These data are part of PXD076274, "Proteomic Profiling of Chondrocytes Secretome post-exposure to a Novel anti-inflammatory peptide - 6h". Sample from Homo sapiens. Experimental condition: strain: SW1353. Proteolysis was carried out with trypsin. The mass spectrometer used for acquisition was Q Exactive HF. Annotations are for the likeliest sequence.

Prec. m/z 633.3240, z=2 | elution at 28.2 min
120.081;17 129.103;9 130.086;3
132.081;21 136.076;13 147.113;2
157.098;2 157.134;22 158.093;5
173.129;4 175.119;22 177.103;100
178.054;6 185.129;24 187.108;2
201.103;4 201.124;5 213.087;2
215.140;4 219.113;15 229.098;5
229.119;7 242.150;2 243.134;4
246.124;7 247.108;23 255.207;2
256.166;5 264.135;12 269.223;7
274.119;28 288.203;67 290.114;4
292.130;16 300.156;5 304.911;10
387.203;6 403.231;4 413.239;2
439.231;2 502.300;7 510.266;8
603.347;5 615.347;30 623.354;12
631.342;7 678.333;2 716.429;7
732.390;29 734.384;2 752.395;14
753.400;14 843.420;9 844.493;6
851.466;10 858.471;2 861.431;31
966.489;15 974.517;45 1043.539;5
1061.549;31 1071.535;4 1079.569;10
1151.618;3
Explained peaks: 175.119 y1 +R, 288.203 y2 +L, 403.231 y3 +D, 502.300 y4 +V, 631.342 y5 +E, 732.390 y6 +T, 861.431 y7 +E, 974.517 y8 +L, 1061.549 y9 +S, 292.130 b2 +[Carbamidomethyl]-FS, 158.093 y1-NH3, 843.420 y7-H2O, 1043.539 y9-H2O, 274.119 b2-H2O, 387.203 b3-H2O, 177.103 a1, 264.135 a2, 173.129 SL-CO internal, 201.124 SL internal, 215.140 LE-CO internal, 229.119 EV internal, 243.134 LE internal, 120.081 F immonium
Putative peptide: [Carbamidomethyl]-FSLETEVDLR
Match probability: 0.80
Measured neutral mass: 1264.633 Da